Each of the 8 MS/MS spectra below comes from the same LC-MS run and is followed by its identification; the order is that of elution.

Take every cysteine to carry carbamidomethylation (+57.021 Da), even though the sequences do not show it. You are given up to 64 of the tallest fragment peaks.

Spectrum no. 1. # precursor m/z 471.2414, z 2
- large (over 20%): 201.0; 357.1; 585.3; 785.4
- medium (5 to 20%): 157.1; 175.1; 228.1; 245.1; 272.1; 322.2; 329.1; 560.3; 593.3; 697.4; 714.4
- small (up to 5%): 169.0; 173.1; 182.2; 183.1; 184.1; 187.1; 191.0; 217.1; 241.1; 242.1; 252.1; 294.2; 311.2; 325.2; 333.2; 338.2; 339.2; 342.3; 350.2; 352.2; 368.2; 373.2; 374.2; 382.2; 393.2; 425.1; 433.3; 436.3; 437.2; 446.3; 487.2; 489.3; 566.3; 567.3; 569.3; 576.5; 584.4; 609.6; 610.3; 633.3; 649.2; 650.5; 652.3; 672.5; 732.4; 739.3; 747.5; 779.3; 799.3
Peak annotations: 175.1 [y1] | 272.1 [y2] | 373.2 [y3] | 585.3 [y5] | 714.4 [y6] | 785.4 [y7] | 393.2 [y7++] | 157.1 [b2] | 228.1 [b3] | 357.1 [b4] | 569.3 [b6] | 567.3 [y5-H2O] | 697.4 [y6-NH3] | 652.3 [b7-H2O] | 329.1 [a4] | 739.3 [a8]
Leading candidate: GVAEPDTPR
Certainty: 99%
Not ruled out: nothing close
Modified residues: none
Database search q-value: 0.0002
Organism: Leishmania donovani
Order taken from the database: G1-V2, P5-D6

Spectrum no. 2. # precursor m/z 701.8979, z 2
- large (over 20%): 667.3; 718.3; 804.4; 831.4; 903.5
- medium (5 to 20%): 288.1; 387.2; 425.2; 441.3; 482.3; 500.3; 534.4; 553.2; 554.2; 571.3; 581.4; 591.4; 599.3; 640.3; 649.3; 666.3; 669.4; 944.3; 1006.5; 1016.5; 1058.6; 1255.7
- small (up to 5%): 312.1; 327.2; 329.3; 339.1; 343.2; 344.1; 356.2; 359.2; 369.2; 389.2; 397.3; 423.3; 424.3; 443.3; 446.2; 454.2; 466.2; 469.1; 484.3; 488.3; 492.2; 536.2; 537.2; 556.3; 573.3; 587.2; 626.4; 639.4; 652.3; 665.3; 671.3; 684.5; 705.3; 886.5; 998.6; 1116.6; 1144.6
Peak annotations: 397.3 [y3] | 534.4 [y4] | 591.4 [y5] | 705.3 [y6] | 804.4 [y7] | 903.5 [y8] | 1016.5 [y9] | 288.1 [b3] | 387.2 [b4] | 500.3 [b5] | 599.3 [b6] | 1006.5 [b10] | 573.3 [y5-H2O] | 886.5 [y8-NH3] | 998.6 [y9-H2O] | 369.2 [b4-H2O] | 482.3 [b5-H2O] | 581.4 [b6-H2O] | 359.2 [a4] | 571.3 [a6]
Leading candidate: TADVLVVNGHHIK
Certainty: 99%
Not ruled out: nothing close
Modified residues: none
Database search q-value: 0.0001
Order taken from the database: T1-D3, H11-K13

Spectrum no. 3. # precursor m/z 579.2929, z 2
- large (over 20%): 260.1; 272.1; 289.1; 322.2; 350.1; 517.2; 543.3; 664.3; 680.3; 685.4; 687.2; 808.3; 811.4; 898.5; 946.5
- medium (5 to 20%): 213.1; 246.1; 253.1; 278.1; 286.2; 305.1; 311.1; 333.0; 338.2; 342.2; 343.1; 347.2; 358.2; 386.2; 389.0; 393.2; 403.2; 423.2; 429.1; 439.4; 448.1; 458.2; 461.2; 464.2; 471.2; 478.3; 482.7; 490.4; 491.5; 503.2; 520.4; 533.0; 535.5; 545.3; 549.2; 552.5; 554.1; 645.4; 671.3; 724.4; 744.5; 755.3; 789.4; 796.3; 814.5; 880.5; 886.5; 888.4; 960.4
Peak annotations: 490.4 [y4] | 664.3 [y6] | 811.4 [y7] | 898.5 [y8] | 347.2 [b4] | 260.1 [b3 or y2]
Leading candidate: TGTSFSSTELK
Certainty: 99%
Not ruled out: nothing close
Modified residues: none
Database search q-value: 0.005
Order taken from the database: T1-T3, T8-K11

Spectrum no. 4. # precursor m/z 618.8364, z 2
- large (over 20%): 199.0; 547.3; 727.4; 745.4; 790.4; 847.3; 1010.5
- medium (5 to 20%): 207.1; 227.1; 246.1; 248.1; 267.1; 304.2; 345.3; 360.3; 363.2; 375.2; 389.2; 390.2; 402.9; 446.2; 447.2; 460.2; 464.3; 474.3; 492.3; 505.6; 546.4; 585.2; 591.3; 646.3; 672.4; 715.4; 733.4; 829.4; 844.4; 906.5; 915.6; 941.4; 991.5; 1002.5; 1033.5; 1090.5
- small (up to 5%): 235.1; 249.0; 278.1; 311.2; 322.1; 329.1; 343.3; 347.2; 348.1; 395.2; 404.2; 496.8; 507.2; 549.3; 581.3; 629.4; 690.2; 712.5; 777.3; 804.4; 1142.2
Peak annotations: 389.2 [y4] | 460.2 [y5] | 547.3 [y6] | 646.3 [y7] | 733.4 [y8] | 790.4 [y9] | 847.3 [y10] | 1010.5 [y11] | 505.6 [y11++] | 227.1 [b2] | 390.2 [b3] | 447.2 [b4] | 591.3 [b6] | 690.2 [b7] | 777.3 [b8] | 1090.5 [b12] | 715.4 [y8-H2O] | 829.4 [y10-H2O] | 672.4 [b7-H2O] | 1002.5 [b11-NH3] | 199.0 [a2] | 991.5 [a11]
Leading candidate: ILYGGSVSAGNAK
Certainty: 99%
Not ruled out: nothing close
Modified residues: none
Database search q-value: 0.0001
Order taken from the database: G10-A12

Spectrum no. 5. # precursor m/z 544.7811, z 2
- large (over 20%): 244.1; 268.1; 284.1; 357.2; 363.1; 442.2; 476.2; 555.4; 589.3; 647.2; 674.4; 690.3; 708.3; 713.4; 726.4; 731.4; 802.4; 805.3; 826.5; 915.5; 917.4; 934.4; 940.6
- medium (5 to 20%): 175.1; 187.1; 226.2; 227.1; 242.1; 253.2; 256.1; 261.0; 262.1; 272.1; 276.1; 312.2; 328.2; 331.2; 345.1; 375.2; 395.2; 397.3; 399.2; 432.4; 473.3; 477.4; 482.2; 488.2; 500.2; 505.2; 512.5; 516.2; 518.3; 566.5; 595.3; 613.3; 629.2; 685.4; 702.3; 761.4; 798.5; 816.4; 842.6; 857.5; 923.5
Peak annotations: 276.1 [y2] | 363.1 [y3] | 476.2 [y4] | 589.3 [y5] | 690.3 [y6] | 805.3 [y7] | 934.4 [y8] | 516.2 [y9++] | 284.1 [b3] | 399.2 [b4] | 500.2 [b5] | 613.3 [b6] | 726.4 [b7] | 345.1 [y3-H2O] | 482.2 [b5-H2O] | 595.3 [b6-H2O] | 708.3 [b7-H2O] | 256.1 [a3] | 477.4 [y4 isotope]
Leading candidate: GPEDTLLSEK
Certainty: 99%
Not ruled out: nothing close
Modified residues: none
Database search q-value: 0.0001
Order taken from the database: E9-K10

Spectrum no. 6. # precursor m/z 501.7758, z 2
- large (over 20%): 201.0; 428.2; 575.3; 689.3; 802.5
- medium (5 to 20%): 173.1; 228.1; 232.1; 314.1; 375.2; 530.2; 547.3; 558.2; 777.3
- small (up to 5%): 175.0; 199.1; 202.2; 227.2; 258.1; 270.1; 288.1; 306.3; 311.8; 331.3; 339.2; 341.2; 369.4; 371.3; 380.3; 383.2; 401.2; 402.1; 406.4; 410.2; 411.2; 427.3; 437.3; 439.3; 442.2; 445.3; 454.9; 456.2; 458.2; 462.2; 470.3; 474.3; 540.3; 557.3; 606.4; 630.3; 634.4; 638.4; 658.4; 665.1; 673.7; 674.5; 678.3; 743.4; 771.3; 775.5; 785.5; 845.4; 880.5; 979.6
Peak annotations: 175.0 [y1] | 232.1 [y2] | 331.3 [y3] | 428.2 [y4] | 575.3 [y5] | 689.3 [y6] | 802.5 [y7] | 201.0 [b2] | 314.1 [b3] | 771.3 [b7] | 558.2 [b5-NH3] | 173.1 [a2] | 547.3 [a5]
Leading candidate: AELNFPVGR
Certainty: 99%
Not ruled out: nothing close
Modified residues: none
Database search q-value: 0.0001
Organism: Leishmania donovani
Order taken from the database: A1-E2

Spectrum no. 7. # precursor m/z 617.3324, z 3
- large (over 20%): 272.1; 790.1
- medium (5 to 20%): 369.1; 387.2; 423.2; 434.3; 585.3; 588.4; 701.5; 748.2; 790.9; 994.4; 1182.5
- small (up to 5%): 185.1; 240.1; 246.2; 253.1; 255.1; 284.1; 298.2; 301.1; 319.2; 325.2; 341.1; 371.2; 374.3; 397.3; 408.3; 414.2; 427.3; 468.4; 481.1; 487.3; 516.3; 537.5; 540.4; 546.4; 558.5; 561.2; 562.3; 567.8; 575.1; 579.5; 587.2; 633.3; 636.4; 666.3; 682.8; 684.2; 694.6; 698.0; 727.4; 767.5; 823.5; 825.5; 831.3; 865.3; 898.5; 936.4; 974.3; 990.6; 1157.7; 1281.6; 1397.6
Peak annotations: 272.1 [y2] | 387.2 [y3] | 694.6 [y6] | 633.3 [y11++] | 727.4 [y13++] | 185.1 [b2] | 298.2 [b3] | 397.3 [b4] | 585.3 [b6] | 790.1 [b15++] | 255.1 [y2-NH3]
Leading candidate: LALVGMPEHAHPPLDPR
Certainty: 99%
Not ruled out: nothing close
Modified residues: none
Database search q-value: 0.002
Organism: Leishmania donovani
Order taken from the database: L1-A2, G5-M6, P7-H11, P12-L14, P16-R17

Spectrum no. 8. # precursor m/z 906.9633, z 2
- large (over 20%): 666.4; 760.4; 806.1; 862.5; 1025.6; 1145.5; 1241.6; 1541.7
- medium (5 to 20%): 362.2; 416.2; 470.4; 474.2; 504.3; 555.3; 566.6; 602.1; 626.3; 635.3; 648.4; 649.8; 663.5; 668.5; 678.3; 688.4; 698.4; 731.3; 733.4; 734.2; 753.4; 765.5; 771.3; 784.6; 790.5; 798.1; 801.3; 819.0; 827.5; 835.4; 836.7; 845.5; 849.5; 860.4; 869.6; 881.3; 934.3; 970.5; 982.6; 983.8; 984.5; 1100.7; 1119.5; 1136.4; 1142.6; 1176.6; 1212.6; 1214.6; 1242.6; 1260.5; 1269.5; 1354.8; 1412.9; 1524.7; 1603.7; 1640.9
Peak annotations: 666.4 [y6] | 765.5 [y7] | 862.5 [y8] | 1025.6 [y9] | 1241.6 [y11] | 1354.8 [y12] | 1541.7 [b14] | 648.4 [y6-H2O] | 845.5 [y8-NH3] | 504.3 [y9-H2O++] | 555.3 [b5-NH3] | 771.3 [b7-NH3] | 934.3 [b8-NH3] | 1524.7 [b14-NH3] | 760.4 [a7] | 1242.6 [y11 isotope]
Leading candidate: NACLLSEYPVSAHVPR
Certainty: 99%
Not ruled out: nothing close
Modified residues: only the fixed ones
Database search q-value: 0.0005
Order taken from the database: N1-L4, S6-E7, S11-V14, P15-R16

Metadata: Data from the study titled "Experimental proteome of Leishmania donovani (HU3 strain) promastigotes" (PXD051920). Origin (species): Leishmania donovani. Mid-log promastigotes lysed in SDS/urea buffer; S-Trap trypsin digestion or short-run SDS-PAGE in-gel digestion with trypsin or chymotrypsin; C18 desalting; nanoLC (180 min gradient, C18) on LTQ-Orbitrap Velos Pro, top-20 DDA with dynamic exclusion. Conditions of this sample: strain: HU3; material: promastigote cells; time: mid-logarithmic growth phase; medium: RPMI with 10% fetal bovine serum and hemin. The proteins had been digested by trypsin. The mass spectrometer was LTQ Orbitrap Velos. The fragment scans are low resolution (about ±0.5 m/z).